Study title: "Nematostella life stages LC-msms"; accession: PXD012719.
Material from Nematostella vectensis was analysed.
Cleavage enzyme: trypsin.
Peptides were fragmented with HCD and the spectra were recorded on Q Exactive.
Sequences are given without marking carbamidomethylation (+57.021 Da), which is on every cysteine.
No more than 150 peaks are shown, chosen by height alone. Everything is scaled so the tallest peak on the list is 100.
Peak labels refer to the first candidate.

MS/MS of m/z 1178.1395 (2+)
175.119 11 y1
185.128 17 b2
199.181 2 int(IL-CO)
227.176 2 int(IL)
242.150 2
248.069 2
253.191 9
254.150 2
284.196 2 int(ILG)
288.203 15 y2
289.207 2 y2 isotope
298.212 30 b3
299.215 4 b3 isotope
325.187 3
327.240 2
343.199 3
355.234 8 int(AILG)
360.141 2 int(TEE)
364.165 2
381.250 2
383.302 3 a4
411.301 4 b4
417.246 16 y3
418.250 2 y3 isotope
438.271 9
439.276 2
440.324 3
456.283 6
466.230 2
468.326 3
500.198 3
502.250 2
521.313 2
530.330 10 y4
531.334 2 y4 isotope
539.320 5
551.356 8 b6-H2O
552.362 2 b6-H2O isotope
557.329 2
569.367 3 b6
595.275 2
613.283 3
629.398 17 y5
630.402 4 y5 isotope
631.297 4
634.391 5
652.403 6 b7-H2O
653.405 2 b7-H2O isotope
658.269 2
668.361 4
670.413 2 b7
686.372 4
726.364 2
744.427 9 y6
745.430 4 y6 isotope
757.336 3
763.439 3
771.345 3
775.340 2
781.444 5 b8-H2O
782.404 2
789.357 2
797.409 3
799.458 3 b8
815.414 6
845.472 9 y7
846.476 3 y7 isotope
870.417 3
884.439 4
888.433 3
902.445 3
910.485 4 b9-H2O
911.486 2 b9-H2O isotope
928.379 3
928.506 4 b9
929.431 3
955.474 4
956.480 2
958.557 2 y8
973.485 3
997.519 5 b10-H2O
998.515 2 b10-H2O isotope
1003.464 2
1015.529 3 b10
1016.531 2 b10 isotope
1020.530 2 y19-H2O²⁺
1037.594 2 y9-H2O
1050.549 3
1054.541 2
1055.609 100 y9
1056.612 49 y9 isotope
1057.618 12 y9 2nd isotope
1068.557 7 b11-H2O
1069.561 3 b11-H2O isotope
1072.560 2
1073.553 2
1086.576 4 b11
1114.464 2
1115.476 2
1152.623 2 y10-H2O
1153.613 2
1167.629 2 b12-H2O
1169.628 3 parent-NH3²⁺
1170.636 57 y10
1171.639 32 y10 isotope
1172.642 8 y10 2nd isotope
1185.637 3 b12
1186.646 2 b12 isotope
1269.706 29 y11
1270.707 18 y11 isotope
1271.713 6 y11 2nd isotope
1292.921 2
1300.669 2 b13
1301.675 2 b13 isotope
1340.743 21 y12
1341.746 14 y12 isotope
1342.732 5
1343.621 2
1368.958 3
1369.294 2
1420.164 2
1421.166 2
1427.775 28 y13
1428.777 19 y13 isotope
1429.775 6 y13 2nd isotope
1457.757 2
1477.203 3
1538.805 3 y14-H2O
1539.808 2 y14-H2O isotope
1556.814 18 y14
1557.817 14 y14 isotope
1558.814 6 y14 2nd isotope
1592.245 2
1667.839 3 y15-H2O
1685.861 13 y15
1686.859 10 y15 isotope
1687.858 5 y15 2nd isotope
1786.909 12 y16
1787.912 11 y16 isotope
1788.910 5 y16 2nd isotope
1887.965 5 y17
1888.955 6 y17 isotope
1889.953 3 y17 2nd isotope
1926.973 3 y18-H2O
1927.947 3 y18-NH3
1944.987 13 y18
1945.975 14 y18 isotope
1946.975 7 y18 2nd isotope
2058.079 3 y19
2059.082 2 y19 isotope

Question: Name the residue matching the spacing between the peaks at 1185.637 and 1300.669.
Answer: A gap of 115.032 fits aspartate (D), residue mass 115.027.

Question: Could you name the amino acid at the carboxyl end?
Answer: Arginine, i.e. R.

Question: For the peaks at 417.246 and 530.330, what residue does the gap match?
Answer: The observed gap, 113.084, agrees with the residue mass of leucine or isoleucine (L/I), 113.084.

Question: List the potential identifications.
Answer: IAILGTTEESAVDPLTDVIELR [0.99]

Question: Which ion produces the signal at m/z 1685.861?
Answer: m/z 1685.861 is labelled y15, which refers to the last 15 residues (EESAVDPLTDVIELR), charge 1+.

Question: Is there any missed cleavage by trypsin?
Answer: No, none.